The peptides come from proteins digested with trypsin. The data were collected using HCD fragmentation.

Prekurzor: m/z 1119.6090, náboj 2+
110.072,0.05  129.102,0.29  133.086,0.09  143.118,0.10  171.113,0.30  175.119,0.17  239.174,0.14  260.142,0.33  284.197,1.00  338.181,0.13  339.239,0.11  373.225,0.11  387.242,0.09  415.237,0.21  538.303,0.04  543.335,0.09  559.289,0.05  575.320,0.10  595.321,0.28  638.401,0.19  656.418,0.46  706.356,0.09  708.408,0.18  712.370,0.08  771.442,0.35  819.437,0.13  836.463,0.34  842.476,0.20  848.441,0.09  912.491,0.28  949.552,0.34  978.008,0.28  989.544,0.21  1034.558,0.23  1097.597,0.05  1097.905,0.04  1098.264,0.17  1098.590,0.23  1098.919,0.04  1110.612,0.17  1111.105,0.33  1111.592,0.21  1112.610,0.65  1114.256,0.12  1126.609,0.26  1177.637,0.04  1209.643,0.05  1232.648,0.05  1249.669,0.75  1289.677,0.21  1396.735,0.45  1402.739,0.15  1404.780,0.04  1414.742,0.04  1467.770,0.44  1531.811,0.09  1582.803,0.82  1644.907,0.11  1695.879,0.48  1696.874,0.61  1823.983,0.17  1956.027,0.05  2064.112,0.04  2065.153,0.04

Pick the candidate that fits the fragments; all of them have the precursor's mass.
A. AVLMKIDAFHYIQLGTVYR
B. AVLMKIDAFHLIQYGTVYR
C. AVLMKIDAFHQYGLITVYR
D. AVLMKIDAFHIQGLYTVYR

Option A: AVLMKIDAFHYIQLGTVYR. Matched b and y ions: 30 for A, 25 for B, 24 for C and 24 for D.

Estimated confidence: 0.99
Peaks accounted for:
- b3, 284.197
- y13, 1582.803
- y10, 1249.669
- y9, 1112.610
- y14 isotope, 1696.874
- y14, 1695.879
- b6, 656.418
- y11, 1396.735
- y12, 1467.770
- b7, 771.442
- y7, 836.463
- y8, 949.552
- int MK, 260.142
- precursor-NH3++, 1111.105
- b2, 171.113
- y16++, 978.008
- y15++, 912.491
- y5, 595.321
- b10, 1126.609
- y17++, 1034.558
- b4, 415.237
- b9, 989.544
- b11, 1289.677
- b8, 842.476
- b6-H2O, 638.401
- y6, 708.408
- precursor-H2O++, 1110.612
- y15, 1823.983
- y1, 175.119
- b12, 1402.739
- y7-NH3, 819.437
- y2, 338.181
- int LMK, 373.225
- a2, 143.118
- a4, 387.242
- y14++, 848.441
- b5, 543.335
- y10-NH3, 1232.648
- imm H, 110.072
- b18, 2064.112
- y4, 538.303